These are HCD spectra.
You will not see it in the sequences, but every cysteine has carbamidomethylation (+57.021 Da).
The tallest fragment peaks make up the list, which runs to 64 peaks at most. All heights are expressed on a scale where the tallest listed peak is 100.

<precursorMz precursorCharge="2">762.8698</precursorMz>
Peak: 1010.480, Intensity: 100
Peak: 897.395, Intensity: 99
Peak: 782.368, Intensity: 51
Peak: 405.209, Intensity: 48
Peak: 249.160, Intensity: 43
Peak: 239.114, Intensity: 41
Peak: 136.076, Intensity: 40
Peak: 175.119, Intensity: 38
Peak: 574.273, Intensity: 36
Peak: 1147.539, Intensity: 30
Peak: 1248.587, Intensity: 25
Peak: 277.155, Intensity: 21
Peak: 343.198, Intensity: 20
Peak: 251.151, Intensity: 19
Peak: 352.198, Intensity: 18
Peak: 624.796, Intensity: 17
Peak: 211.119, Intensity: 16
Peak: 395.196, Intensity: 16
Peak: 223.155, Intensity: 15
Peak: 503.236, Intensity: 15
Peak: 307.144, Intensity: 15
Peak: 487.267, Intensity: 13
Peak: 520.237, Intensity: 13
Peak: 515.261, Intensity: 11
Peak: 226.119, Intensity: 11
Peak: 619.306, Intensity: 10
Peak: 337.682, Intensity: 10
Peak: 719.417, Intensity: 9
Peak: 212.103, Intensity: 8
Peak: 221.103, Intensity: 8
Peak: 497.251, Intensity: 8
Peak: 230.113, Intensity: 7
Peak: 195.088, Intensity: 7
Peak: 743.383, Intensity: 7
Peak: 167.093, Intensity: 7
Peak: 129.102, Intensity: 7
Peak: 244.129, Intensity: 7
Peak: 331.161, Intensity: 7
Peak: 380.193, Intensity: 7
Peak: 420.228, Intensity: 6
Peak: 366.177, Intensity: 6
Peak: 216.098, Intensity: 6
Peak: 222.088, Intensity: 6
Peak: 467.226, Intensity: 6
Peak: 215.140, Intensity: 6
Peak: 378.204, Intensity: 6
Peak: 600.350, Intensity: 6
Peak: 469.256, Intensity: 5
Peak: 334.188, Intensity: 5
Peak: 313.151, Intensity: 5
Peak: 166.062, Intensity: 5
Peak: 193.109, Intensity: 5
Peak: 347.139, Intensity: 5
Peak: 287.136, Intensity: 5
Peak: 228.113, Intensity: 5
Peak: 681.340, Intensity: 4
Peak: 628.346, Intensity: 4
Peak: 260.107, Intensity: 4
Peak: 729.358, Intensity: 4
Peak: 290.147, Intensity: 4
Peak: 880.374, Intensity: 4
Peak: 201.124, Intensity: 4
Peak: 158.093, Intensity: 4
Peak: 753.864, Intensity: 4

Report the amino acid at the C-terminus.
Arginine (R)

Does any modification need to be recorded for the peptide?
No modification to report.

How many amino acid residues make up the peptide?
Residue count: 12.

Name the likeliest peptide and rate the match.
YLTHLDYVDTER
Confidence: high
Could also be: -

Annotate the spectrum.
1010.480 y8; 897.395 y7; 782.368 y6; 405.209 y3; 249.160 a2; 239.114 int TH; 136.076 immonium Y; 175.119 y1; 574.273 y9^2; 1147.539 y9; 1248.587 y10; 277.155 b2; 251.151 int HL; 352.198 int LTH; 624.796 y10^2; 211.119 int TH-28; 223.155 int HL-28; 487.267 a4; 520.237 y4; 515.261 b4; 619.306 y5; 221.103 int TH-18; 497.251 b4-18; 366.177 int HLD; 467.226 int THLD; 215.140 int LT; 378.204 b3; 600.350 a5; 334.188 int LTH-18; 287.136 y2-17; 681.340 y11^2; 628.346 b5; 880.374 y7-17; 158.093 y1-17; 753.864 p-18^2

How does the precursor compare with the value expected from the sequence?
Against the calculated m/z of 762.8701, the error is -0.4 ppm.

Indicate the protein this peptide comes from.
Exportin-1 (XPO1, O14980), residues 463 to 474.

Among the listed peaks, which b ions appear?
b2, b3, b4 and b5.

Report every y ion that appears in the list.
y1, y3, y4, y5, y6, y7, y8, y9, y10 and y11.